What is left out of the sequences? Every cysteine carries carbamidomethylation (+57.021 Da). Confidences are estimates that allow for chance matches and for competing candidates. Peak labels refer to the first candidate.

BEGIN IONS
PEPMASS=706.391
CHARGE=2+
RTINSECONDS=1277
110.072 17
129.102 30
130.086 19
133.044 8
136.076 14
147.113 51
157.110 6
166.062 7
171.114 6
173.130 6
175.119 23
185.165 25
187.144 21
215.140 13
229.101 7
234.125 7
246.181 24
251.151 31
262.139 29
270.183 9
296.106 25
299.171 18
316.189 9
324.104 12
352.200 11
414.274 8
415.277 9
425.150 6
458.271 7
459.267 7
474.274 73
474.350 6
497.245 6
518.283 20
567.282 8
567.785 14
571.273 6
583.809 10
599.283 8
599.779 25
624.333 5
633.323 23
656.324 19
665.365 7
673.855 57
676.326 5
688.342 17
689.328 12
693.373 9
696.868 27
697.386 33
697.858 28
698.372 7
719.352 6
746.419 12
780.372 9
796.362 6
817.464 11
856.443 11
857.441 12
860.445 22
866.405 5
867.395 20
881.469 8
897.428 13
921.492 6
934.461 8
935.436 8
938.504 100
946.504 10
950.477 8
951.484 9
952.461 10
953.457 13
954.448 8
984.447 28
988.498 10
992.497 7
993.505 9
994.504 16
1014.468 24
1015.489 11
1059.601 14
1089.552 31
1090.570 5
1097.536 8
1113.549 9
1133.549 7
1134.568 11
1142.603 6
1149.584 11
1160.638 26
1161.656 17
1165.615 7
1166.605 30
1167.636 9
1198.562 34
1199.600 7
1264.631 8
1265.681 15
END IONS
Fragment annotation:
129.102	y1-H2O
130.086	y1-NH3
147.113	y1
246.181	y2
474.274	y4
518.283	b9^2
583.809	b10^2
624.333	b11-H2O^2
697.386	prec-H2O^2
921.492	b8-NH3
938.504	b8
1149.584	b10-NH3
1166.605	b10
1265.681	b11
Peptide: RQPVTLQDPMVK (confidence 0.90)
Formula: C61H106N18O18S
Matched intensity: 27%
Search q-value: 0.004
Neutral mass: 1410.767 Da
Residues the ladder does not order: R1-D8

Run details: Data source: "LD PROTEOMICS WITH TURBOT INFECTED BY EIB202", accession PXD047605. The sample derives from Scophthalmus maximus. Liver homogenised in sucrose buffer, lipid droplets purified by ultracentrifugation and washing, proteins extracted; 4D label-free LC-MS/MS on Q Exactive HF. Proteolysis was carried out with trypsin. Mass spectrometer Q Exactive HF, fragmentation HCD.